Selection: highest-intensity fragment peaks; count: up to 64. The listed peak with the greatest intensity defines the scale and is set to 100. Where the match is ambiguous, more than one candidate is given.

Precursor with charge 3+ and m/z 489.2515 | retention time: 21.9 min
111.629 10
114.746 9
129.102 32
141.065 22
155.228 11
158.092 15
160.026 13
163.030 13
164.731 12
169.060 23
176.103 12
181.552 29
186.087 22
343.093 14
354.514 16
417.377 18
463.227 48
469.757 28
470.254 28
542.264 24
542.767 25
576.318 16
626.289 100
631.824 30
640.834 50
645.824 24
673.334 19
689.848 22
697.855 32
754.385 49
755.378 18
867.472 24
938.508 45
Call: ANENVALKYSSNR [0.99]
Modifications: none
Matched intensity: 57%
Bond coverage: 8 of 12
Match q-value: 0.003
Measured neutral mass: 1464.733 Da
Order not shown by the fragments: N4-V5, S10-R13
Assigned peaks: 463.227 -> y4 | 626.289 -> y5 | 754.385 -> y6 | 867.472 -> y7 | 938.508 -> y8 | 469.757 -> y8²⁺ | 576.318 -> y10²⁺ | 640.834 -> y11²⁺ | 697.855 -> y12²⁺ | 186.087 -> b2 | 631.824 -> y11-H2O²⁺ | 169.060 -> b2-NH3 | 158.092 -> a2

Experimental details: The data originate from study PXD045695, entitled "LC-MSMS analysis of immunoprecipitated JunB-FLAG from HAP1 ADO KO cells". The biological source of the sample is Homo sapiens. Conditions of this sample: strain: HAP1; material: cells; genotype: ADO knockout, transfected with JUNB-FLAG plasmid; health: chronic myelogenous leukemia derived cell line; treatment: non-targeting control siRNA; dose: 25 nM siRNA; medium: IMDM; extract: JUNB-FLAG immunoprecipitation (Flag-Trap), Arg-C digest. Spectra were recorded on Orbitrap Eclipse using HCD fragmentation.